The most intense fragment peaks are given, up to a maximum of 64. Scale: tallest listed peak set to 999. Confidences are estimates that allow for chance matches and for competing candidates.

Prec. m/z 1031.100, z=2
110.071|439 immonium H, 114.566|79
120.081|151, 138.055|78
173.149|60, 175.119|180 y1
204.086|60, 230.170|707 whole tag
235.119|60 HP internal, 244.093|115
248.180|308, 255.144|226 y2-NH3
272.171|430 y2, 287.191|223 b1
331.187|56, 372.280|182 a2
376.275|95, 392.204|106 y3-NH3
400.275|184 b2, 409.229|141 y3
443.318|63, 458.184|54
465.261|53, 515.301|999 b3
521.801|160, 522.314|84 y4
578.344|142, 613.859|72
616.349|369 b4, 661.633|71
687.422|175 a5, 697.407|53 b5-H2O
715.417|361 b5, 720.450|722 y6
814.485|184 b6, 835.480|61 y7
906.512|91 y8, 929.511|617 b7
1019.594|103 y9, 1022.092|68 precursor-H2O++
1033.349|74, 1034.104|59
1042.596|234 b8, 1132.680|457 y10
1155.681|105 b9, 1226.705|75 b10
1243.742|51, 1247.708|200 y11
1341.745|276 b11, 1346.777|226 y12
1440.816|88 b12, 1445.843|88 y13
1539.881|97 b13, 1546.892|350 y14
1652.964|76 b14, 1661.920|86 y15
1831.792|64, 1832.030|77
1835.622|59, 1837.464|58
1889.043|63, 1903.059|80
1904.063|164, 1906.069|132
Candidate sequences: {"[+229.1629]-GLDTVVDLLADVVLHPR": "almost certain"}
Modifications: a TMT 6/10/11-plex tag on the N-terminus; Molecular formula: C90[13C]4H158N23[15N]O27; Matched intensity: 79%; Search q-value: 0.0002; Protein match: Mitochondrial-processing peptidase subunit alpha (Pmpca, Q9DC61); Residues: 158-174; Organism: Mus musculus; Order taken from the database: none

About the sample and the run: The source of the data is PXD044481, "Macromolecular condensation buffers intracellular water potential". The sample is from Mus musculus. Conditions of this sample: material: primary lung fibroblasts; tmt channels: control, hypoosmotic, hyperosmotic, low temperature, high temperature (duplicates) mixed in one run. Proteolytic enzyme: trypsin. Spectra from Q Exactive, fragmentation method HCD.